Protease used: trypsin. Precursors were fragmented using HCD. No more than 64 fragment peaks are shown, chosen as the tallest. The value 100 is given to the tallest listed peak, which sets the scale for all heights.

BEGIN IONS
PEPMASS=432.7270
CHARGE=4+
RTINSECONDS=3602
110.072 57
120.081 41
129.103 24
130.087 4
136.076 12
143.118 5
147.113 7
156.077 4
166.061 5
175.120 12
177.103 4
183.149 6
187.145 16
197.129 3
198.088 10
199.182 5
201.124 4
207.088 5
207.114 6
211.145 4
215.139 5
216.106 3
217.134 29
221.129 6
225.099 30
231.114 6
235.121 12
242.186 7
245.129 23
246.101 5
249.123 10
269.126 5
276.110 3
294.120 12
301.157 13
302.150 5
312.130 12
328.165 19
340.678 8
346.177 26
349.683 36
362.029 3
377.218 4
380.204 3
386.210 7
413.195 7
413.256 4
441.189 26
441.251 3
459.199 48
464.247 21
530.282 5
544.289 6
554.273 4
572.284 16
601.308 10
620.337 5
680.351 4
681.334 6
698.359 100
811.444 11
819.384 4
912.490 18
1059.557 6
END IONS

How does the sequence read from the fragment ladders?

The precursor appears at m/z 432.7270 with charge 4+; its neutral mass is 1726.879 Da.

Series: y; read from: C-terminus; start: water plus a proton (19.018):
y1 175.120: +156.102 = R
y3 377.218: +202.098 = a gap consistent with T + T
y4 464.247: +87.029 = S
y5 601.308: +137.061 = H
y6 698.359: +97.051 = P
y7 811.444: +113.085 = L/I
y8 912.490: +101.046 = T
y9 1059.557: +147.067 = F
Gap from the last y ion to MH+: 668.33 = an open gap

b ions in order from the N-terminus, measured from a proton (1.007):
b2 225.099: +224.092 = a mass that would fit H + S
b3 312.130: +87.031 = S
b4 459.199: +147.069 = F
b5 572.284: +113.085 = L/I

Across the two ladders, b 572.284 to the complement of y 1059.557: 97.05 = P

Together the steps give [gap 224.092]SFLPFTLPHS[gap 202.098]R, with each open stretch written as its mass. Mass does not tell L from I, so L stands for either.

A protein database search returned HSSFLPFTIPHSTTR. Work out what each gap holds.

224.092 Da is HS, whose residues add up to 224.091.
202.098 Da is TT, whose residues add up to 202.095.
Total: 1726.879 Da calculated, 1726.879 Da from the precursor.

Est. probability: 0.99
Fragment ions:
ion	m/z
y1 +R	175.12
y3 +TT	377.22
y4 +S	464.25
y5 +H	601.31
y5²⁺	301.16
y6 +P	698.36
y6²⁺	349.68
y7 +I	811.44
y8 +T	912.49
y9 +F	1059.56
y9²⁺	530.28
y10³⁺ +P	386.21
b2 +HS	225.10
b3 +S	312.13
b4 +F	459.20
b5 +L	572.28
y6-H2O	680.35
y6-NH3	681.33
y6-H2O²⁺	340.68
b2-H2O	207.09
b3-H2O	294.12
b4-H2O	441.19
b5-H2O	554.27
a5	544.29
int(LP-CO)	183.15
int(TI-CO)	187.15
int(TI-H2O)	197.13
int(LP)	211.15
int(TI)	215.14
int(PF-CO)	217.13
int(FT-CO)	221.13
int(FT-H2O)	231.11
int(PH)	235.12
int(PF)	245.13
int(FT)	249.12
int(PFT-H2O)	328.17
int(PFT)	346.18
Imm-H	110.07
Imm-F	120.08